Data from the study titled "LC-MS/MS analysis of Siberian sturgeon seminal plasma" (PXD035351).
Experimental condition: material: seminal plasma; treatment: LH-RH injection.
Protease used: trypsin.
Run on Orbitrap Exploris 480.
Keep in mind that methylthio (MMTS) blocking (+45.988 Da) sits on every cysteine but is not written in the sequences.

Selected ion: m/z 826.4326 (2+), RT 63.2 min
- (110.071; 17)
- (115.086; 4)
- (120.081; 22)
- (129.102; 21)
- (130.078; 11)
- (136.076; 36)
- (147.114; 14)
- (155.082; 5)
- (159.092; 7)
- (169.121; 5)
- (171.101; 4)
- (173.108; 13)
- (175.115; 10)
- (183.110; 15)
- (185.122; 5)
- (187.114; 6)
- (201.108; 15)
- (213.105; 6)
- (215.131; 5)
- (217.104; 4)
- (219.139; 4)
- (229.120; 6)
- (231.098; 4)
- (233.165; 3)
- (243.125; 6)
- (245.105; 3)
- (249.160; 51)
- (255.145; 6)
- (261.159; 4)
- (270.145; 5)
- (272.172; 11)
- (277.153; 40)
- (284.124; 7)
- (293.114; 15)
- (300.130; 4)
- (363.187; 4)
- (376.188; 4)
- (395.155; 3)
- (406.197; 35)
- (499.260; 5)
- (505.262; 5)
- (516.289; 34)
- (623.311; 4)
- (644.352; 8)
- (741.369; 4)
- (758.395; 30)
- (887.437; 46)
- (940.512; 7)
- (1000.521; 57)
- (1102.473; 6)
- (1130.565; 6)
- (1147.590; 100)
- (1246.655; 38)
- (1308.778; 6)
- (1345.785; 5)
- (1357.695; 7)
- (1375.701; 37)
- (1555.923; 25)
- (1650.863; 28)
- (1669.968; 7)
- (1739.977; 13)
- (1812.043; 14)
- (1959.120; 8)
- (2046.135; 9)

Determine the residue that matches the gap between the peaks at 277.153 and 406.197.
gap=129.044; residue=glutamate (E); residue mass=129.043

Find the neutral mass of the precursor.
By the relation M = (m/z − 1.00728) × 2, M is 1650.851 Da.

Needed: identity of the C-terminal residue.
R = arginine.

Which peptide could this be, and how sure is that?
LYEVFLENQPFPR
Chance of being right: 0.99

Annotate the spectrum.
120.081 F immonium
136.076 Y immonium
229.120 int. EV
233.165 int. FL-CO
249.160 a2
255.145 y2-NH3
261.159 int. FL
272.172 y2
277.153 b2
293.114 int. YE
376.188 int. EVF
406.197 b3
505.262 b4
516.289 y4
644.352 y5
741.369 y6-NH3
758.395 y6
887.437 y7
1000.521 y8
1130.565 y9-NH3
1147.590 y9
1246.655 y10
1357.695 y11-H2O
1375.701 y11
Another precursor seems to contribute: EATESFAANPILYRPVAVALDTK (3+), giving y1 147.114, y3 363.187, y12 1345.785, y14 1555.923, y15 1669.968, y17 1812.043, y19 2046.135